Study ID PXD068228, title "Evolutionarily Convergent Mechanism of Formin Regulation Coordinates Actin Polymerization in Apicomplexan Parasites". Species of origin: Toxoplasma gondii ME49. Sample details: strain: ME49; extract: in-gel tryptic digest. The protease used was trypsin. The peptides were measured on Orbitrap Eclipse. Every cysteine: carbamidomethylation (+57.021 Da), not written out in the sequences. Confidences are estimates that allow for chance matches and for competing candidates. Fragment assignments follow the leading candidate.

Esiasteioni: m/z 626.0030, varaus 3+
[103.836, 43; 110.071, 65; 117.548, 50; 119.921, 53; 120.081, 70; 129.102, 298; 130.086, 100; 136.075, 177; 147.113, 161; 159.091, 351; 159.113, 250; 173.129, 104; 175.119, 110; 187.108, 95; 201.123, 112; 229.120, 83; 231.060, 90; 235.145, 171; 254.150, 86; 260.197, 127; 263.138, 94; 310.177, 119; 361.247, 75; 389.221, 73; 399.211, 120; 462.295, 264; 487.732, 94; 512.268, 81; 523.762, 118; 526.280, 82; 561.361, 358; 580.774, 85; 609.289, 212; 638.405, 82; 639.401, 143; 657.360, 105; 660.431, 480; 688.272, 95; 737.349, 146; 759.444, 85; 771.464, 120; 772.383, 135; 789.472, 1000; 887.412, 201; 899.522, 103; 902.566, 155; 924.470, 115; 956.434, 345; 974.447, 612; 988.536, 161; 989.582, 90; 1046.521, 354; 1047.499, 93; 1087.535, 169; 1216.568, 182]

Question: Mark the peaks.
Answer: 147.113 (y1), 260.197 (y2), 361.247 (y3), 462.295 (y4), 561.361 (y5), 660.431 (y6), 789.472 (y7), 902.566 (y8), 989.582 (y9), 657.360 (b7), 772.383 (b8), 887.412 (b9), 974.447 (b10), 487.732 (b10^2), 1087.535 (b11), 1216.568 (b12), 129.102 (y1-H2O), 130.086 (y1-NH3), 771.464 (y7-H2O), 956.434 (b10-H2O), 159.113 (internal SV-CO), 173.129 (internal SI-CO), 187.108 (internal SV), 201.123 (internal SI), 229.120 (internal EV), 231.060 (internal DD)

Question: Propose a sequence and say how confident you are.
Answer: KAPSSSVDDSIEVVTTIK, 99%

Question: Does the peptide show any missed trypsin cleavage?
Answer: Total missed: 1 (after K1).

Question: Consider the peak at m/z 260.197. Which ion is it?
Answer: m/z 260.197 is identified as y2, representing the last 2 residues (IK), charge 1+.

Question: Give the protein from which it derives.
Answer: Cysteine repeat modular protein B (TGRH88_015880, A0A7J6KC99), residues 3060 to 3077.

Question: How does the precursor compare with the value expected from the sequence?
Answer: The error is +1.9 ppm relative to the theoretical m/z of 626.0018.